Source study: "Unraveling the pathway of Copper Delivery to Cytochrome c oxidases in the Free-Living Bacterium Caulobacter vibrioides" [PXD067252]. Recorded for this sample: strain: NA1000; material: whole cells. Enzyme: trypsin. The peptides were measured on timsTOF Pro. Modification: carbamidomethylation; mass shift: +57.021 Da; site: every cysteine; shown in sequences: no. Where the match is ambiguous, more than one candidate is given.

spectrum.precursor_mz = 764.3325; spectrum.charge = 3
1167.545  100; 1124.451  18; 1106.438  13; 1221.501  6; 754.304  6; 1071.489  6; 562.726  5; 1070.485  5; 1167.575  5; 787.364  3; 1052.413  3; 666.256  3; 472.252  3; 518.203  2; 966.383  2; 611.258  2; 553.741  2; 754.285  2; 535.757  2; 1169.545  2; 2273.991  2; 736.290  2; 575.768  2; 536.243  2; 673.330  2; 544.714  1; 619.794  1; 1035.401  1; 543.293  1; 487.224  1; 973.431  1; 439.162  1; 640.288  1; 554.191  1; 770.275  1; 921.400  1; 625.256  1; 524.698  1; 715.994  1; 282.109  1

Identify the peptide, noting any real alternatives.
ADHDDLSPDSAPPWDEAPAER (99%)

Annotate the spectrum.
y4 472.252 | y5 543.293 | y7 787.364 | y8 973.431 | y8++ 487.224 | y9 1070.485 | y9++ 535.757 | y10 1167.545 | y11++ 619.794 | b4 439.162 | b5 554.191 | b7 754.304 | b9 966.383 | b11 1124.451 | b11++ 562.726 | b12 1221.501 | b12++ 611.258 | y10-NH3++ 575.768 | b7-H2O 736.290 | b10-H2O 1035.401 | b10-H2O++ 518.203 | b11-H2O 1106.438 | y9 isotope 1071.489